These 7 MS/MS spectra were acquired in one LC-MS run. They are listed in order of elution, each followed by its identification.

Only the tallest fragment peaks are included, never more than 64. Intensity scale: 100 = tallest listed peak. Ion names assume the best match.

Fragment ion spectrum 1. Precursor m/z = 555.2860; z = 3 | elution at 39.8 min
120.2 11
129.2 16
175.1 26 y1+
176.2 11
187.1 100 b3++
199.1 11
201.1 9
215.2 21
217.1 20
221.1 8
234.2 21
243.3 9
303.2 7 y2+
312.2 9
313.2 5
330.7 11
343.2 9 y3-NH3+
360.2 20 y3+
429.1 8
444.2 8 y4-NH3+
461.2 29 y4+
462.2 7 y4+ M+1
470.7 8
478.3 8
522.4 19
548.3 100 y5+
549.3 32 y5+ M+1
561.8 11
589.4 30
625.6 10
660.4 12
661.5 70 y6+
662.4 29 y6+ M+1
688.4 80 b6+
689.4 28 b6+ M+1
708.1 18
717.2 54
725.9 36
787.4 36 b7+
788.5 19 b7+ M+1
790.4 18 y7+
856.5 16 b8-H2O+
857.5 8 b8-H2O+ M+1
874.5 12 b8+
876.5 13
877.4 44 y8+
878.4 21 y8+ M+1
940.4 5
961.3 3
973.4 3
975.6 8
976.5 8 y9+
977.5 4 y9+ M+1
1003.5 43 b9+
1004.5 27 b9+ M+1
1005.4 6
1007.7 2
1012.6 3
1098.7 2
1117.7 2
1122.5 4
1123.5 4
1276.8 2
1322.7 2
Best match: LRCDTVVSEISTGQR [0.90]
Protein: Probable arginine--tRNA ligase, mitochondrial (RARS2, Q5T160)

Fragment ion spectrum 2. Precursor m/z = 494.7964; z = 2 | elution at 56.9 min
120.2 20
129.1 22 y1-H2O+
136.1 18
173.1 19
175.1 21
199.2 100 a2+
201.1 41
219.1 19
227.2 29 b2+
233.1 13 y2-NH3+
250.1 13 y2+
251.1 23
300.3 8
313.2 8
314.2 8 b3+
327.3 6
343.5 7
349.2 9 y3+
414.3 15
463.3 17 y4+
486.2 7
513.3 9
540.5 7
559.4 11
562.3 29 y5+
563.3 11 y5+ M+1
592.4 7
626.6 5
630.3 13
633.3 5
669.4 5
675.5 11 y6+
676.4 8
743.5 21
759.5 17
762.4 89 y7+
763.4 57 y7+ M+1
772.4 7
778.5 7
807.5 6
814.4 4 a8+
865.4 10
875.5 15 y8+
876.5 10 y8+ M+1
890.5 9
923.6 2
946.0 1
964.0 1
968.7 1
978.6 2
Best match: LLSIVNVCK [0.90]
Protein: Exocyst complex component 1 (EXOC1, Q9NV70)

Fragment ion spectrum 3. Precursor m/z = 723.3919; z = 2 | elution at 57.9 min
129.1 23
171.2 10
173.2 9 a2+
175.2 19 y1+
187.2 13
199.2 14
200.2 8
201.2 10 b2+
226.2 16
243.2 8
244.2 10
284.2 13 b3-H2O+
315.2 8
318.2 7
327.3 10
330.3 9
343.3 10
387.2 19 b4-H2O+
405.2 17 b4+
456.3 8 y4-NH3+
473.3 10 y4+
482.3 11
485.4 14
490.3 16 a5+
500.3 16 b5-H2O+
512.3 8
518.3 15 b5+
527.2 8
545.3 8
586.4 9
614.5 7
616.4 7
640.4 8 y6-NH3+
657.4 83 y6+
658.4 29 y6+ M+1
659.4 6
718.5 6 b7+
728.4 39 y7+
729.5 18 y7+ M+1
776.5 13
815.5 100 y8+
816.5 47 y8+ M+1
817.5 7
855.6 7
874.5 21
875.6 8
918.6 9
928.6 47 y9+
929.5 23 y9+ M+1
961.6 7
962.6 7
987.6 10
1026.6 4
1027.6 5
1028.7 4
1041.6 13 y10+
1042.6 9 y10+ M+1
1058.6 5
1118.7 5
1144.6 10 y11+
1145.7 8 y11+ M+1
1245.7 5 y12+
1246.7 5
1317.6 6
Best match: LSTCLLSAPSGIQR [0.90]
Protein: Rho guanine nucleotide exchange factor 40 (ARHGEF40, Q8TER5)

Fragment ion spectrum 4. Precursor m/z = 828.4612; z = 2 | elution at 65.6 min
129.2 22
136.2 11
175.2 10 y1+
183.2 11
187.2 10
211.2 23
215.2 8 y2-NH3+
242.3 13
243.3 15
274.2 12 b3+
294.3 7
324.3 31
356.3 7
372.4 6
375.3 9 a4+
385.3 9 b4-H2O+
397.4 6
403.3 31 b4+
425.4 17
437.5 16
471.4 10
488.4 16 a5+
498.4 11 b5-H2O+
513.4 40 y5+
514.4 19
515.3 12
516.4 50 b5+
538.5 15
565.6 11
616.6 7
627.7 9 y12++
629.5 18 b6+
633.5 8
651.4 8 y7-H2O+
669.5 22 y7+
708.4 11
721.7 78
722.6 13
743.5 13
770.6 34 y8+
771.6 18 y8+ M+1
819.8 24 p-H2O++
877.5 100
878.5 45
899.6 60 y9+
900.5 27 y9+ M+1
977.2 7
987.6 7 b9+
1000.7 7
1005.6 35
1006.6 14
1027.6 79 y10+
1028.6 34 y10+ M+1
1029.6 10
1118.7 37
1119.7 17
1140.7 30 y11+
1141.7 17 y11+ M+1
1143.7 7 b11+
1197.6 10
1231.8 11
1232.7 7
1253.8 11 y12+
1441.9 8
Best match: GCLELIKETGVPIAGR [0.90]
Protein: C-1-tetrahydrofolate synthase, cytoplasmic (MTHFD1, P11586)

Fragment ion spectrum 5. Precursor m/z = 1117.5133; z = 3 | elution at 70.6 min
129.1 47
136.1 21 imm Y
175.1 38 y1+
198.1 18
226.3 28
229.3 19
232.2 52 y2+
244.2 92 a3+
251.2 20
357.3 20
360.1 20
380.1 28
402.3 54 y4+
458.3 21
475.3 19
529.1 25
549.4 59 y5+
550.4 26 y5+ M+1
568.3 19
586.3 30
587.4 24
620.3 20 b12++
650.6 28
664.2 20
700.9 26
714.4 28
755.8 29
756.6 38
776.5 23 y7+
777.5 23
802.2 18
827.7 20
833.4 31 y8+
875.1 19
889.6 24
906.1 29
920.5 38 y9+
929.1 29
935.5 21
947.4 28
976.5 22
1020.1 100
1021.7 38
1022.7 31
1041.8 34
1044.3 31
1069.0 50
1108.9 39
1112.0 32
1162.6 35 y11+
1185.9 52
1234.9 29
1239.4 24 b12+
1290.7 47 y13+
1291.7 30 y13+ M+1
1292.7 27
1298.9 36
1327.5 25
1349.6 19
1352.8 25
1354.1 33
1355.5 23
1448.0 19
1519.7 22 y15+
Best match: LGTDKCDNSSMSLQMGYTQGANQSGQVFGLGR [0.90]
Protein: Calponin-2 (CNN2, Q99439)

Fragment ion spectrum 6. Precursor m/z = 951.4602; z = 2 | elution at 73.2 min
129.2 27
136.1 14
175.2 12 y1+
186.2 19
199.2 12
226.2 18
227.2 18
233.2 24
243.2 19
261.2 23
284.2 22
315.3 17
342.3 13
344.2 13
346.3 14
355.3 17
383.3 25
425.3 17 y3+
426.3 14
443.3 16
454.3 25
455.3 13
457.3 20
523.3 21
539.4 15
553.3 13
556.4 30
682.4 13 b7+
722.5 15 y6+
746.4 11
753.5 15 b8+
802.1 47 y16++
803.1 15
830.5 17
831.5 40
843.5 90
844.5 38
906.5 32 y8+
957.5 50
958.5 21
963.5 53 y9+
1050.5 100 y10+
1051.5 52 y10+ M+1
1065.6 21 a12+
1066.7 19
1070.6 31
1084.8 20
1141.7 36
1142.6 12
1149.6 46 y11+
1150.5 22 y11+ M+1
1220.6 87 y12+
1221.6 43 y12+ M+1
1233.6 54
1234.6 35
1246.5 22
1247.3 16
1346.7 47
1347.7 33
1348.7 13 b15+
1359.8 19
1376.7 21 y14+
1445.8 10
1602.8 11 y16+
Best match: ADLPEGVAVSGPSPAEFCR [0.90]
Protein: Mitochondrial Rho GTPase 2 (RHOT2, Q8IXI1)

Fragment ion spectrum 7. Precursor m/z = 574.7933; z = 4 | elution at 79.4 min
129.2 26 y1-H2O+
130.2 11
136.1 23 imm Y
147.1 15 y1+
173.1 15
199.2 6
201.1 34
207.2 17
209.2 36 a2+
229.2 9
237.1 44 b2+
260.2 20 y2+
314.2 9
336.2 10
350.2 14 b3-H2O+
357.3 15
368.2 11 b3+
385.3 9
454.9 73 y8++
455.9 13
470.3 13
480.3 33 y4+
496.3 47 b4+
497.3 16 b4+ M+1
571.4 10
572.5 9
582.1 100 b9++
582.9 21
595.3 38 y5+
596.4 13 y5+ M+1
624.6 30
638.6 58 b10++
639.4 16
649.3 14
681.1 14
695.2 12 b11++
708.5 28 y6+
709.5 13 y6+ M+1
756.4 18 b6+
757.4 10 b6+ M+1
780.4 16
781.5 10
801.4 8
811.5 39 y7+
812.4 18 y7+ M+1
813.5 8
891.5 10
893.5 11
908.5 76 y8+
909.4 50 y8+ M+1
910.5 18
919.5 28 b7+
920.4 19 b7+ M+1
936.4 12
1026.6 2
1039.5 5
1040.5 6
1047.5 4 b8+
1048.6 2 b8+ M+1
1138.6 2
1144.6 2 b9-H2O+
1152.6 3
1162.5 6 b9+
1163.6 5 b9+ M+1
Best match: HVMQPYYKDILPCLDGYLK [0.90]
Protein: DNA-dependent protein kinase catalytic subunit (PRKDC, P78527)

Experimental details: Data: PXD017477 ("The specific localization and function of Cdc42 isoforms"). This sample is of Homo sapiens origin. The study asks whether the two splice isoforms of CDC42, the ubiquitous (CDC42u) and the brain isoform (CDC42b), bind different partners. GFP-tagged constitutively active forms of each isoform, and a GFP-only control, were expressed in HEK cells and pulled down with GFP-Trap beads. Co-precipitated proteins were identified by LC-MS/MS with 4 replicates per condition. Recorded for this sample: strain: HEK; material: cell lysate; extract: GFP-Trap immunoprecipitation, on-bead trypsin/LysC digest; time: 2 days after transfection. The sample was digested using trypsin. Tandem mass spectra were obtained on Orbitrap Fusion by means of HCD fragmentation. The fragment scans are low resolution (about ±0.5 m/z).